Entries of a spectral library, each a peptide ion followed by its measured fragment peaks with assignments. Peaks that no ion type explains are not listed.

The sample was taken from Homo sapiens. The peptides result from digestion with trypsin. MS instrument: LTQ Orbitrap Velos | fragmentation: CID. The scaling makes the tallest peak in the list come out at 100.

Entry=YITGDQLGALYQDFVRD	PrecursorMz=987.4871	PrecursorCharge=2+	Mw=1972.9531
m/e        I(rel) %   annotation
1183.573   100        y10
942.428    84         y7
1055.519   49         y8
779.371    32         y6
1296.651   23         y11
849.404    23         y15^2
1126.560   23         y9
651.309    23         y5
919.448    20         b9
791.394    18         b7
901.440    17         b9-H2O
1032.532   16         b10
978.487    14         parent-H2O^2
1195.603   13         b11
1596.768   13         y14
536.286    13         y4
773.379    13         b7-H2O
1424.708   12         y12
920.966    11         b16^2
1684.819   10         b15
660.301    9          b6-H2O
1014.528   9          b10-H2O
830.409    9          b8-H2O
1697.809   8          y15
1438.680   8          b13
1324.650   7          b12 isotope
848.411    7          b8
1323.641   7          b12
840.406    5          y15-H2O^2
550.250    5          b5
912.443    5          b16-NH3^2
ID confidence: very strong